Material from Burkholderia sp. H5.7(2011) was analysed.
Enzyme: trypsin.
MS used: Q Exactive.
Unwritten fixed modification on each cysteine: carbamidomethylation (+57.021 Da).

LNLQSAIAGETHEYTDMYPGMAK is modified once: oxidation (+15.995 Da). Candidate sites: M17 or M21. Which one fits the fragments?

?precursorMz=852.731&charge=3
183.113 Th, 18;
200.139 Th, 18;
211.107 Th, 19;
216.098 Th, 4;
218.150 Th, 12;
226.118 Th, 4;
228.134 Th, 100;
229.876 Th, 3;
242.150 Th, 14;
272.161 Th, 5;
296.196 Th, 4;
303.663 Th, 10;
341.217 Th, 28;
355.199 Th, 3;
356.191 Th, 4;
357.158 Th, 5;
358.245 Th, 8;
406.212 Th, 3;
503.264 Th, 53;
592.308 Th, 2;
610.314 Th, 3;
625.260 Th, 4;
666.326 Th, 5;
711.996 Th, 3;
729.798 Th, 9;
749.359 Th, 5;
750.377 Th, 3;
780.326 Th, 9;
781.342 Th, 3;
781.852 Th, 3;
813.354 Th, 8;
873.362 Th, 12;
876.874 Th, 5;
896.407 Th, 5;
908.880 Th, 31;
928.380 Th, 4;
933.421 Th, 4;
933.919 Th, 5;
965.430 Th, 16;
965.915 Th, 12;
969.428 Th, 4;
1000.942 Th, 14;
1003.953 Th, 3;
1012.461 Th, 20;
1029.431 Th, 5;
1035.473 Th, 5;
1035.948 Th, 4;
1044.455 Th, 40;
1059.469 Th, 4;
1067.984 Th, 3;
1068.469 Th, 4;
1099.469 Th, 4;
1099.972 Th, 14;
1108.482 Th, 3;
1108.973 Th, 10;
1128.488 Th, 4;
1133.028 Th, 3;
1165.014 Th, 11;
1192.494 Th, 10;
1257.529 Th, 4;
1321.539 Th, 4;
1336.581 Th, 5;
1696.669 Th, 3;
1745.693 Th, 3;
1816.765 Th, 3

Placement on M17 fits y4 at 406.212, y5 at 503.264 and y6 at 666.326; placement on M21 does not. site: M17 | peptide: LNLQSAIAGETHEYTDM(ox)YPGMAK.

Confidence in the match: confident, 99%
Peak labels: 218.150: y2 | 406.212: y4 | 503.264: y5 | 666.326: y6 | 813.354: y7 | 928.380: y8 | 1029.431: y9 | 1192.494: y10 | 1321.539: y11 | 729.798: y12++ | 780.326: y13++ | 1745.693: y15 | 873.362: y15++ | 1816.765: y16 | 908.880: y16++ | 965.430: y17++ | 1000.942: y18++ | 1044.455: y19++ | 1108.482: y20++ | 1165.014: y21++ | 228.134: b2 | 341.217: b3 | 749.359: y7-CH4SO | 876.874: y16-CH4SO++ | 933.421: y17-CH4SO++ | 1035.948: y19-NH3++ | 1099.469: y20-H2O++ | 1099.972: y20-NH3++ | 1133.028: y21-CH4SO++ | 211.107: b2-NH3 | 610.314: b6-NH3 | 200.139: a2 | 216.098: internal QS | 242.150: internal LQ | 272.161: internal SAI | 356.191: internal NLQ | 357.158: internal PGMA | 933.919: y17-CH4SO++ isotope